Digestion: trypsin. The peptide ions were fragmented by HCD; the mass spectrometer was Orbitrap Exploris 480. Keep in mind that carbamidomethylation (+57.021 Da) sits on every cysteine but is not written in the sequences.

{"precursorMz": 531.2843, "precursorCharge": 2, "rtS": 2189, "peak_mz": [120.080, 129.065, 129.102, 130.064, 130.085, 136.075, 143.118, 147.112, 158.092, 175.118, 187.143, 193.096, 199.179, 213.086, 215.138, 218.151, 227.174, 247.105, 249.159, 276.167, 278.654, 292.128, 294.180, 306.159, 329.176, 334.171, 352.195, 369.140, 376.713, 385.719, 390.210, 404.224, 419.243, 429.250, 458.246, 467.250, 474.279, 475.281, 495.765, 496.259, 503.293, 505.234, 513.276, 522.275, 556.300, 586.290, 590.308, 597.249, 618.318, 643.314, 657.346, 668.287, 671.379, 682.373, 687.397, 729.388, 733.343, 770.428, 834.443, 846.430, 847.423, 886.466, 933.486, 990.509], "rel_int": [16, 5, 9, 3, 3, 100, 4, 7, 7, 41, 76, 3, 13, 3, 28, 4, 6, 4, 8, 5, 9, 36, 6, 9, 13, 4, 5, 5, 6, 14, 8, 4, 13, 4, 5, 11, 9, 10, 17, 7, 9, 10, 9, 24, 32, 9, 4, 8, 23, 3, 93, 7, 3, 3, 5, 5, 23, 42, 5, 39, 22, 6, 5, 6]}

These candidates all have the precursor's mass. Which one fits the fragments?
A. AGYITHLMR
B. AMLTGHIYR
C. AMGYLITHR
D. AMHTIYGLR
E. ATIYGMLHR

A, AGYITHLMR. Compare the matched b and y ions: 16 for A, 3 for B, 3 for C, 3 for D and 5 for E.

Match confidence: 90%
Fragment matches: {"129.065": "b2", "136.075": "imm. Y", "158.092": "y1-NH3", "175.118": "y1", "187.143": "internal IT-CO", "215.138": "internal IT", "278.654": "y4^2", "292.128": "b3", "306.159": "y2", "329.176": "y5^2", "352.195": "internal ITH", "376.713": "y6-H2O^2", "385.719": "y6^2", "419.243": "y3", "458.246": "y7-H2O^2", "467.250": "y7^2", "495.765": "y8^2", "522.275": "p-H2O^2", "556.300": "y4", "643.314": "b6", "657.346": "y5", "770.428": "y6", "933.486": "y7", "990.509": "y8"}